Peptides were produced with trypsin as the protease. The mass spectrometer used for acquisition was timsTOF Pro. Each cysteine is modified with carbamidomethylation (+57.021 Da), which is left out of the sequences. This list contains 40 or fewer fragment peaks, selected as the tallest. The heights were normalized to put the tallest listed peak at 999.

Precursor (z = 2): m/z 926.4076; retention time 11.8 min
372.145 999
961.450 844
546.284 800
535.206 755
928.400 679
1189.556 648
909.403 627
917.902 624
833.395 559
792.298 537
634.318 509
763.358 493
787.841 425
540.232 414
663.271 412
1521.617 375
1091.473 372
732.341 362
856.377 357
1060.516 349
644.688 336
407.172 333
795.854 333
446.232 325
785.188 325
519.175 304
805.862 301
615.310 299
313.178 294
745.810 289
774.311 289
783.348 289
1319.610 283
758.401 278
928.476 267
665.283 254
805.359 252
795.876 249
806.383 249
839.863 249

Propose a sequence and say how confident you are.
DQQYQEVQAESTNPSK
Chance of being right: 99%

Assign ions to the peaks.
546.284: y5; 833.395: y8; 961.450: y9; 1060.516: y10; 1189.556: y11; 372.145: b3; 535.206: b4; 663.271: b5; 792.298: b6; 1521.617: b13; 313.178: y3-H2O; 615.310: y6-H2O; 732.341: y13-NH3^2; 795.876: y14-H2O^2; 774.311: b6-H2O; 917.902: precursor-NH3^2

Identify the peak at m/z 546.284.
Ion y5 is the peak at m/z 546.284: the last 5 residues (TNPSK), charge 1+.